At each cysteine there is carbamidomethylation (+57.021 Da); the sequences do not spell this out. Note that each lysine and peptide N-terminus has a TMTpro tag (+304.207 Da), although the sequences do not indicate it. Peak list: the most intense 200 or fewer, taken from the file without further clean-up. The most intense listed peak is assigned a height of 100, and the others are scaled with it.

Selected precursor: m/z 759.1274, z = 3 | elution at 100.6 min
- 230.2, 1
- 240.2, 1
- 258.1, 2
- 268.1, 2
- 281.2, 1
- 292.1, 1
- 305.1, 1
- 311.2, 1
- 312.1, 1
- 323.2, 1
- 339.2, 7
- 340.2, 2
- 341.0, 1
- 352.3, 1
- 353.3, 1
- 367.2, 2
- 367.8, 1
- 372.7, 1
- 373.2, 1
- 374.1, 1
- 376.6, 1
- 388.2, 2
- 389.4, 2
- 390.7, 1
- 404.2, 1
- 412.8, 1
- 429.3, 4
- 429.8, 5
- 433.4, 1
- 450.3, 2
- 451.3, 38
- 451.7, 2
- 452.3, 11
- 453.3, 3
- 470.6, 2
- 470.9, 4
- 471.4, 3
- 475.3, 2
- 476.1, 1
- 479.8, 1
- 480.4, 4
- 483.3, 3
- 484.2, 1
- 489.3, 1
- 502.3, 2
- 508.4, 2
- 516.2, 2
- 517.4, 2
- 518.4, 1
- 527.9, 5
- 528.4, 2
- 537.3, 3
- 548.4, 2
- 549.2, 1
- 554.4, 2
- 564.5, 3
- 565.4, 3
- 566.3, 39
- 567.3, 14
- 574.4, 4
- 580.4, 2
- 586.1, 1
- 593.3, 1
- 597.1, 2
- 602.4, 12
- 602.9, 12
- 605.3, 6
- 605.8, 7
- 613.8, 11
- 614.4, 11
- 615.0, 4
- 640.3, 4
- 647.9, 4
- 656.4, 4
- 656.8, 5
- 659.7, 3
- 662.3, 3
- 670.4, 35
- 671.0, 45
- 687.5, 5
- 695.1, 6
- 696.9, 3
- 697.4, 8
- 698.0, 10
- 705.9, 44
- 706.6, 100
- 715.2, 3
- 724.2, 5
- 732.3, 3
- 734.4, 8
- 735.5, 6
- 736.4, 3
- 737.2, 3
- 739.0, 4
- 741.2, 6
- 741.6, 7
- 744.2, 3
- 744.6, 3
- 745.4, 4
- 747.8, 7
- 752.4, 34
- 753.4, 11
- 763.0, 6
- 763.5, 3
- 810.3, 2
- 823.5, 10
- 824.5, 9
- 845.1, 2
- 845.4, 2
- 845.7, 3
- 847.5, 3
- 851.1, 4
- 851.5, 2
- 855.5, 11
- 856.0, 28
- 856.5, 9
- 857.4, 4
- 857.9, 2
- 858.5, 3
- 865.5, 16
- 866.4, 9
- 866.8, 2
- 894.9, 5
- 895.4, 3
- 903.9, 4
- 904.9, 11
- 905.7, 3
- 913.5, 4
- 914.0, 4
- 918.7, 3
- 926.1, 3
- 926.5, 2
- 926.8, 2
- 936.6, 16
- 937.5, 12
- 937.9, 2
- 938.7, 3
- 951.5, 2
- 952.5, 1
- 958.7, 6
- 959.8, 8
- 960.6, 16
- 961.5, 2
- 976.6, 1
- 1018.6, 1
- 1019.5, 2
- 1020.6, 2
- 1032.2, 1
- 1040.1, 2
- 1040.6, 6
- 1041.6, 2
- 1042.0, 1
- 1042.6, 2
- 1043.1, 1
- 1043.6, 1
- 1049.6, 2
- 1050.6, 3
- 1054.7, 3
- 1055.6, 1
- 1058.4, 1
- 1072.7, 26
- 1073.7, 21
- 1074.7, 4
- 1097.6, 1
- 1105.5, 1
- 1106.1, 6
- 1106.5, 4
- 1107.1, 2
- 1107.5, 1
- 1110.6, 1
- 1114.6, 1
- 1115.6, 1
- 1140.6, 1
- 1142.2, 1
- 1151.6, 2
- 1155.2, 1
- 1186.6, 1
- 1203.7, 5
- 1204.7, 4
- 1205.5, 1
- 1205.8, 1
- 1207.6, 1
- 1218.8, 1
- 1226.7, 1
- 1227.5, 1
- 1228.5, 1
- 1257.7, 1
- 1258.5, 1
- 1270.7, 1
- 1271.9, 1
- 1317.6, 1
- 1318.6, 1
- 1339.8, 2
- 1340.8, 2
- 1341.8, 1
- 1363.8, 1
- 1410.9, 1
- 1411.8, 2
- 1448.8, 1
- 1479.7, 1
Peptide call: VAVLGLTNPGIAIWDK (prob. 99%)
PTMs: only the fixed ones
Calculated mass: 2274.3597 Da
Precursor mass error: +0.3 ppm
Share of listed intensity explained: 38%
Observed mass: 2274.360 Da
Identified fragments: {"451.3": "y1", "548.4": "y2-H2O", "566.3": "y2", "567.3": "y2 iso1", "574.4": "b3", "602.4": "y8^2", "613.8": "b10^2", "670.4": "b11^2", "687.5": "b4", "705.9": "b12^2", "734.4": "y3-H2O", "744.6": "b5", "752.4": "y3", "753.4": "y3 iso1", "847.5": "y4-H2O", "851.5": "y13^2", "856.0": "b14^2", "865.5": "y4", "866.4": "y4 iso1", "936.6": "y5", "958.7": "b7", "1049.6": "y6", "1072.7": "b8", "1073.7": "b8 iso1", "1203.7": "y8", "1204.7": "y8 iso1", "1339.8": "b11"}

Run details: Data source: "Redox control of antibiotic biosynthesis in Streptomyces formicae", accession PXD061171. Taxonomy: Streptomyces formicae. Conditions of this sample: material: whole-cell biomass; medium: SFM agar; time: 5 days growth. Proteins were subjected to digestion with trypsin. The fragmentation method was CID, and the measurements were made on Orbitrap Eclipse. MS2 resolution: low (0.5 m/z tolerance).